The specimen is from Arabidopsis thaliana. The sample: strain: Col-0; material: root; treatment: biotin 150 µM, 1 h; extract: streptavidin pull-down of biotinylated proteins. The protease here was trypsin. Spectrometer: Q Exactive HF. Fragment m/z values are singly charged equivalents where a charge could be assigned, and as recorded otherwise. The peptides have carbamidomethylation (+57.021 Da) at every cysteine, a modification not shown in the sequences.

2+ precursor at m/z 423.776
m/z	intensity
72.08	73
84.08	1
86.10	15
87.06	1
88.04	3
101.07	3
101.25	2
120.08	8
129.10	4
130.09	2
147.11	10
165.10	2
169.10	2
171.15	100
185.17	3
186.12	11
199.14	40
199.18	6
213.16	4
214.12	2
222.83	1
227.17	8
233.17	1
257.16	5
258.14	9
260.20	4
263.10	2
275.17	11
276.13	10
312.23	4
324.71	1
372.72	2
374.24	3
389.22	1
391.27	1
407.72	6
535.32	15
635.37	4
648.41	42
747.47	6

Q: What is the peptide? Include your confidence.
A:
* VVLLFQK: 0.99

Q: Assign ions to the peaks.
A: Imm-V 72.08, Imm-K-NH3 84.08, Imm-L/I 86.10, Imm-Q 101.07, Imm-F 120.08, y1-H2O 129.10, y1-NH3 130.09, y1 147.11, a2 171.15, internal-VL-CO 185.17, b2 199.14, internal-VL 213.16, internal-LL 227.17, y2-H2O 257.16, y2-NH3 258.14, y2 275.17, internal-FQ 276.13, b3 312.23, y5++ 324.71, y6++ 374.24, internal-LFQ 389.22, y4 535.32, y5 648.41, y6 747.47

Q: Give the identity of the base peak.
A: The peak at m/z 171.15 is the ion a2, which here means the first 2 residues (VV), charge 1+, minus CO.

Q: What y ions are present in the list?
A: y1, y2, y4, y5 and y6.

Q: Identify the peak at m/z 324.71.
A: m/z 324.71 represents y5++, namely the last 5 residues (LLFQK), charge 2+.

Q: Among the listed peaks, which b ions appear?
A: b2 and b3.